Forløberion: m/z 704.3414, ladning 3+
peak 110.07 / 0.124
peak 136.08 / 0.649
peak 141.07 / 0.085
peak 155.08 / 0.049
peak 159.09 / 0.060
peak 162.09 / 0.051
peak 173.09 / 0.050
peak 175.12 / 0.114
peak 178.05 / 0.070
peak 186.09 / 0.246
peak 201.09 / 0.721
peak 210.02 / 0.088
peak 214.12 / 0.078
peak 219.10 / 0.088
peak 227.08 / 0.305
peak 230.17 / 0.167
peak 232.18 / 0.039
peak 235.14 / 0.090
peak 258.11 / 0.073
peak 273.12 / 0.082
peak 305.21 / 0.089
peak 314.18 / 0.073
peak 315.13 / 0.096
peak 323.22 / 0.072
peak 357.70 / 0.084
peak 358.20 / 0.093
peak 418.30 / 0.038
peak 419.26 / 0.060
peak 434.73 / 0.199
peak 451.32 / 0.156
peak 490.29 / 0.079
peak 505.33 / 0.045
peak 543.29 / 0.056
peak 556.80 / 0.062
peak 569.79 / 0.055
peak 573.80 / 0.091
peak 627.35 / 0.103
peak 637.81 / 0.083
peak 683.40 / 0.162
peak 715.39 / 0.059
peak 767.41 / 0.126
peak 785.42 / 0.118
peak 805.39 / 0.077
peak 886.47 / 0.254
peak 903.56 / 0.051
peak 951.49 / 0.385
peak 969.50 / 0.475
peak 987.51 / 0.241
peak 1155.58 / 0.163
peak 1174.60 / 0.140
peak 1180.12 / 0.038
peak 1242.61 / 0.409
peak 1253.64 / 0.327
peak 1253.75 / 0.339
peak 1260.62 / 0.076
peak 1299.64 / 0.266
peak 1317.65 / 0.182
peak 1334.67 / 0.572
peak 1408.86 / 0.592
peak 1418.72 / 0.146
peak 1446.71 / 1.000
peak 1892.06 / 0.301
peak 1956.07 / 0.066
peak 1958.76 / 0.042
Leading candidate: [TMTpro]-NAHSATTWSGQYVGGAEA
Conf.: confident
Lower-ranked matches: nothing close
Modified residues: a TMTpro tag on the N-terminus
Theoretical neutral mass: 2110.0040 Da
Error: -0.8 ppm
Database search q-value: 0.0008
Source protein: Streptavidin (P22629)
Location: 109-126
Species: Streptomyces avidinii
Neutral mass: 2110.002 Da
Specificity: one end was not made by the enzyme
Explained peaks:
m/z 110.07: imm H
m/z 136.08: imm Y
m/z 155.08: int(AT-18)
m/z 159.09: imm W
m/z 173.09: int(AT)
m/z 186.09: int(GQ)
m/z 201.09: y2-18
m/z 214.12: int(VGG)
m/z 219.10: y2
m/z 258.11: int(GAE)
m/z 273.12: int(SGQ)
m/z 305.21: tag ion
m/z 314.18: b3^2
m/z 315.13: int(GGAE)
m/z 357.70: b4^2
m/z 419.26: b1
m/z 434.73: b6-18^2
m/z 490.29: b2
m/z 627.35: b3
m/z 767.41: b5-18
m/z 785.42: b5
m/z 886.47: b6
m/z 969.50: b7-18
m/z 987.51: b7
m/z 1155.58: b8-18
m/z 1242.61: b9-18
m/z 1260.62: b9
m/z 1299.64: b10-18
m/z 1317.65: b10

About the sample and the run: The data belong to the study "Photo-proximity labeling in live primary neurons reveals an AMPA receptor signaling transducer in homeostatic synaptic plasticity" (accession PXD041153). Material from Rattus norvegicus was analysed. The sample: material: primary neurons. The digest was prepared with trypsin. Data acquired on Orbitrap Exploris 480. Fragment m/z values are singly charged equivalents where a charge could be assigned, and as recorded otherwise.